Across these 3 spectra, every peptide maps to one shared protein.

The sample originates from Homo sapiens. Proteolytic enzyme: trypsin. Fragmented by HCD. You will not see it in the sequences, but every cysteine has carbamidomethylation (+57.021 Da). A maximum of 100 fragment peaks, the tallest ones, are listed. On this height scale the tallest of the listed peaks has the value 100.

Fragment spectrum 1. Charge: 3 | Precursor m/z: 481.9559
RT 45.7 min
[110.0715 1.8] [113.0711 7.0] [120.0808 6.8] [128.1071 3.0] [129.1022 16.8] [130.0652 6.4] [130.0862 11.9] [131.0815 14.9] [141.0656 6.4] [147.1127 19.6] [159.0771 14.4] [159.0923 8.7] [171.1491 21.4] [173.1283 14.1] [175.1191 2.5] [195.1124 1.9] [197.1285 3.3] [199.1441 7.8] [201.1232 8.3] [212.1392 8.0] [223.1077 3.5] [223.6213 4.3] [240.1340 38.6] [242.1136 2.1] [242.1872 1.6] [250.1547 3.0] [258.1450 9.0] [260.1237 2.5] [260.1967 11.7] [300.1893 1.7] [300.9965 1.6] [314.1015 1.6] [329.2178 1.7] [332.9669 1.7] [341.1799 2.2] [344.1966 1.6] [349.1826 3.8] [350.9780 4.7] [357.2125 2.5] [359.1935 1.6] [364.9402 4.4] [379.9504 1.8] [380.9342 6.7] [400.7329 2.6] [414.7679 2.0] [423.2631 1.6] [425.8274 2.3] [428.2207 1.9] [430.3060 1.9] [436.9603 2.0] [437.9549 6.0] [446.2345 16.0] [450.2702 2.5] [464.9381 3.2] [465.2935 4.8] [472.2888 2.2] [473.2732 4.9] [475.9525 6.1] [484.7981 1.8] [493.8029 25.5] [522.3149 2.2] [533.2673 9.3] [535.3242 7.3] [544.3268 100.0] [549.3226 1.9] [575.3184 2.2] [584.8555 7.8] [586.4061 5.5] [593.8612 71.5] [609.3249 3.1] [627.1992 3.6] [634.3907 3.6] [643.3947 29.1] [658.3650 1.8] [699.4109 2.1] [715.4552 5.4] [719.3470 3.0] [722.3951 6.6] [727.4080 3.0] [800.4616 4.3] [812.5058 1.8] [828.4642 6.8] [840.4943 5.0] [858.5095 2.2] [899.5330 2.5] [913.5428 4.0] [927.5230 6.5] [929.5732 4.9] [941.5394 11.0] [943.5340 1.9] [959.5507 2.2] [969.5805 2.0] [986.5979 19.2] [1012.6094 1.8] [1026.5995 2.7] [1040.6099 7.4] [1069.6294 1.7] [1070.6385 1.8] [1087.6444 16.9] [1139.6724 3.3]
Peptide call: GTVVTGTLERGILK [firm, 99%]
Peak identities: 147.1127 y1 +K; 260.1967 y2 +L; 430.3060 y4 +GI; 586.4061 y5 +R; 414.7679 y7²⁺ +LE; 929.5732 y8 +T; 465.2935 y8²⁺; 986.5979 y9 +G; 493.8029 y9²⁺; 1087.6444 y10 +T; 544.3268 y10²⁺; 593.8612 y11²⁺ +V; 643.3947 y12²⁺ +V; 159.0771 b2 +GT; 258.1450 b3 +V; 357.2125 b4 +V; 129.1022 y1-H2O; 130.0862 y1-NH3; 242.1872 y2-H2O; 969.5805 y9-NH3; 484.7981 y9-H2O²⁺; 1069.6294 y10-H2O; 535.3242 y10-H2O²⁺; 584.8555 y11-H2O²⁺; 634.3907 y12-H2O²⁺; 141.0656 b2-H2O; 240.1340 b3-H2O; 131.0815 a2; 329.2178 a4; 475.9525 p-H2O³⁺; 171.1491 int(VV-CO); 173.1283 int(TV-CO); 199.1441 int(VV); 201.1232 int(TV); 242.1136 int(TGT-H2O); 260.1237 int(TGT); 300.1893 int(TVV); 359.1935 int(VTGT); 1070.6385 y10-H2O isotope

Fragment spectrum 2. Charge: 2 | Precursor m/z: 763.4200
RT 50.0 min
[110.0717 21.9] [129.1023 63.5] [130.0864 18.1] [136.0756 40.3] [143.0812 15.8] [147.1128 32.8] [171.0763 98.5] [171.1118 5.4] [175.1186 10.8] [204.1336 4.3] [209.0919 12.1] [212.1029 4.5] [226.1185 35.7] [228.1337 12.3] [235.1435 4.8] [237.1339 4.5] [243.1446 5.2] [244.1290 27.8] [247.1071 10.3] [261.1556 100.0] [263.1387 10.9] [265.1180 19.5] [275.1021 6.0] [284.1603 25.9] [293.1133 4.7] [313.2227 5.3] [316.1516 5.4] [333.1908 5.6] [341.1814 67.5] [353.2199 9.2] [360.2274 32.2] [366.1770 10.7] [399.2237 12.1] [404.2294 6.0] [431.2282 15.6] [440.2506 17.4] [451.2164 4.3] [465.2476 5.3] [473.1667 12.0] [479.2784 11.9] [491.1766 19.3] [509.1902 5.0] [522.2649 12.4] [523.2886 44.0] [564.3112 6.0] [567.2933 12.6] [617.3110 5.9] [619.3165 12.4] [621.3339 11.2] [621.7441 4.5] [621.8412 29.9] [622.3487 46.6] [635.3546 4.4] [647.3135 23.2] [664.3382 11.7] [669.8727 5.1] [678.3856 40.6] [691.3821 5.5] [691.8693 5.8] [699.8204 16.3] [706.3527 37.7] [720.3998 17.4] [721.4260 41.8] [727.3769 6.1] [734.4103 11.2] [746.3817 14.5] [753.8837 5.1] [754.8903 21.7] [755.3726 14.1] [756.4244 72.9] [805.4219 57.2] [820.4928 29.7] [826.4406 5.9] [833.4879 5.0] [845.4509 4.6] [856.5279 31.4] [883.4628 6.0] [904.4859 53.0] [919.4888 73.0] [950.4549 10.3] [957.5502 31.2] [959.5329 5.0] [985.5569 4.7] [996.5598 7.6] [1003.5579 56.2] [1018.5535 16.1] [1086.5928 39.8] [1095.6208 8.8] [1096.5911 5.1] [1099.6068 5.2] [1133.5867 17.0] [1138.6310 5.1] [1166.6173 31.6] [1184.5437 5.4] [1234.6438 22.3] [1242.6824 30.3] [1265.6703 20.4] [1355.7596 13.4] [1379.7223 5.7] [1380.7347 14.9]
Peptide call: [Acetyl]-QIGVEHVVVYVNK [firm, 99%]
Peak identities: 147.1128 y1 +K; 261.1556 y2 +N; 360.2274 y3 +V; 523.2886 y4 +Y; 622.3487 y5 +V; 721.4260 y6 +V; 820.4928 y7 +V; 957.5502 y8 +H; 479.2784 y8²⁺; 1086.5928 y9 +E; 1242.6824 y11 +GV; 621.8412 y11²⁺; 1355.7596 y12 +I; 678.3856 y12²⁺; 171.0763 b1 +[Acetyl]-Q; 284.1603 b2 +I; 341.1814 b3 +G; 440.2506 b4 +V; 706.3527 b6 +EH; 805.4219 b7 +V; 904.4859 b8 +V; 1003.5579 b9 +V; 1166.6173 b10 +Y; 1379.7223 b12 +VN; 129.1023 y1-H2O; 130.0864 y1-NH3; 243.1446 y2-H2O; 244.1290 y2-NH3; 669.8727 y12-NH3²⁺; 985.5569 b9-H2O; 143.0812 a1; 1138.6310 a10; 171.1118 int(IG); 235.1435 int(VY-CO); 237.1339 int(HV); 263.1387 int(VY); 366.1770 int(VEH); 399.2237 int(IGVE); 465.2476 int(VEHV); 110.0717 immonium H; 136.0756 immonium Y

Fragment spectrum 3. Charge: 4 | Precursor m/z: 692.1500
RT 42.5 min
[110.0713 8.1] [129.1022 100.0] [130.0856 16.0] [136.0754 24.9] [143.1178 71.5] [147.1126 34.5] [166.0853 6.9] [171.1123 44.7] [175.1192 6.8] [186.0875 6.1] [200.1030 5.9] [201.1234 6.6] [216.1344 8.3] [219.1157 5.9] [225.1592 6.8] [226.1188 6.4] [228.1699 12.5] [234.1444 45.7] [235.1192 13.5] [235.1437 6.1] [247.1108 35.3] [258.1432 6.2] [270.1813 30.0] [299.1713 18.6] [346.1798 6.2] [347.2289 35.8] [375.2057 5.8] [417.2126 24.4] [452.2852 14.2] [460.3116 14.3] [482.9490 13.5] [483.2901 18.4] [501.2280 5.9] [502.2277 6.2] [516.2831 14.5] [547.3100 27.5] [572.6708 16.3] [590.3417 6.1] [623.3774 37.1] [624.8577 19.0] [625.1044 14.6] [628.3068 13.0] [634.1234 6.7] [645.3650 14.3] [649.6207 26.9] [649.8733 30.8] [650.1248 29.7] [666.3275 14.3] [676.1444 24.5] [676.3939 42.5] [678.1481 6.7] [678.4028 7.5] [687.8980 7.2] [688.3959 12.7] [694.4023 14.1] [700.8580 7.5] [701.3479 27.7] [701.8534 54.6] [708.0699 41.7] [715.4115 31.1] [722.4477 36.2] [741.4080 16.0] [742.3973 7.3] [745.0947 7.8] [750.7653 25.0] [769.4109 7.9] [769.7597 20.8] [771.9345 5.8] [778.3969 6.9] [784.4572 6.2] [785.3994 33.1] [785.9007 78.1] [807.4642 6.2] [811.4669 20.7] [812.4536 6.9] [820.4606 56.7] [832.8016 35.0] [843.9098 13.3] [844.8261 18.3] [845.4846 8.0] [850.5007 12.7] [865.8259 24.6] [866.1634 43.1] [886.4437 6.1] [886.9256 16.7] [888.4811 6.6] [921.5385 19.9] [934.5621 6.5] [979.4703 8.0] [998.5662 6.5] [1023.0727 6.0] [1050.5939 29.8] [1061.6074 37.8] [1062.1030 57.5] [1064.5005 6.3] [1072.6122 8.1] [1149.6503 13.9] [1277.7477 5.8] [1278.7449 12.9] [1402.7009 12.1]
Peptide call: GLVM[Oxidation]VKPGSIKPHQKVEAQVYILSK [firm, 99%]
Peak identities: 147.1126 y1 +K; 234.1444 y2 +S; 347.2289 y3 +L; 460.3116 y4 +I; 623.3774 y5 +Y; 722.4477 y6 +V; 850.5007 y7 +Q; 921.5385 y8 +A; 1149.6503 y10 +VE; 1277.7477 y11 +K; 771.9345 y13²⁺ +HQ; 820.4606 y14²⁺ +P; 547.3100 y14³⁺; 1061.6074 y19²⁺; 708.0699 y19³⁺; 750.7653 y20³⁺ +K; 832.8016 y22³⁺ +M[Oxidation]V; 624.8577 y22⁴⁺; 865.8259 y23³⁺ +V; 649.6207 y23⁴⁺; 171.1123 b2 +GL; 270.1813 b3 +V; 417.2126 b4 +M[Oxidation]; 516.2831 b5 +V; 998.5662 b10; 572.6708 b16³⁺; 129.1022 y1-H2O; 130.0856 y1-NH3; 216.1344 y2-H2O; 694.4023 y12-H2O²⁺; 452.2852 b5-CH4SO; 143.1178 a2; 676.1444 p-CH4SO⁴⁺; 687.8980 p-NH3⁴⁺; 200.1030 int(AQ); 201.1234 int(SI); 219.1157 int(VM[Oxidation]-CO); 228.1699 int(VK); 235.1192 int(PH); 247.1108 int(VM[Oxidation]); 258.1432 int(GSI); 299.1713 int(AQV); 346.1798 int(VM[Oxidation]V); 375.2057 int(M[Oxidation]VK); 483.2901 int(PGSIK); 590.3417 int(PHQKV); 110.0713 immonium H; 136.0754 immonium Y; 625.1044 y22⁴⁺ isotope; 649.8733 y23⁴⁺ isotope; 650.1248 y23⁴⁺ 2nd isotope; 676.3939 p-CH4SO⁴⁺ isotope; 866.1634 y23³⁺ isotope; 1062.1030 y19²⁺ isotope

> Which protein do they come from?
Elongation factor Tu, mitochondrial (TUFM, P49411).

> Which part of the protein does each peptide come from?
QIGVEHVVVYVNK (173-185), GTVVTGTLERGILK (275-288), GLVMVKPGSIKPHQKVEAQVYILSK (340-364).

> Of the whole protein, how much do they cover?
Covered: 52 of 455 residues = 11%.